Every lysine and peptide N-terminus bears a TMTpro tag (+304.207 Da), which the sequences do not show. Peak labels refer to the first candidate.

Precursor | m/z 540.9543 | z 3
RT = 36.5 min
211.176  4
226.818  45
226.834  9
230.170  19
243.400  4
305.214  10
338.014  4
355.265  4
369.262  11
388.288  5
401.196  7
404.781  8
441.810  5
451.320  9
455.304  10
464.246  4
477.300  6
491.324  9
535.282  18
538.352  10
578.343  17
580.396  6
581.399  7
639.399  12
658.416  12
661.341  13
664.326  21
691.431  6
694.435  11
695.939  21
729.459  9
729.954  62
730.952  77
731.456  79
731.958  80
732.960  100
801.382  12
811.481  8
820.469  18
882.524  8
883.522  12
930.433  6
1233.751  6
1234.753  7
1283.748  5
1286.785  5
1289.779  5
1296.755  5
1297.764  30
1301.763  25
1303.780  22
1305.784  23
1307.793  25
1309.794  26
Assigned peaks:
464.246: y4
535.282: y5
664.326: y6
801.382: y7
401.196: y7++
930.433: y8
477.300: b2
578.343: b3
691.431: b4
820.469: b5
305.214: intact tag
Top hit: TATIEHEATTSR (confidence 60%); else TATLEHEATTSR (confidence 30%)
I/L variants: identical fragment masses.
Neutral mass: 1619.841 Da

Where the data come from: This one is from Bdellovibrio bacteriovorus HD100. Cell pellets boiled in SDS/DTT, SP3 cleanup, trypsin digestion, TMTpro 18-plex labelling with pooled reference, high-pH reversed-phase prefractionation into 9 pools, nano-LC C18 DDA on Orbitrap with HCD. Sample details: strain: HD100 and K-12 MG1655; material: cell pellet; genotype: wild type; medium: Ca/HEPES buffer. Peptides were produced with trypsin as the protease. Tandem mass spectra were obtained on Orbitrap Fusion Lumos.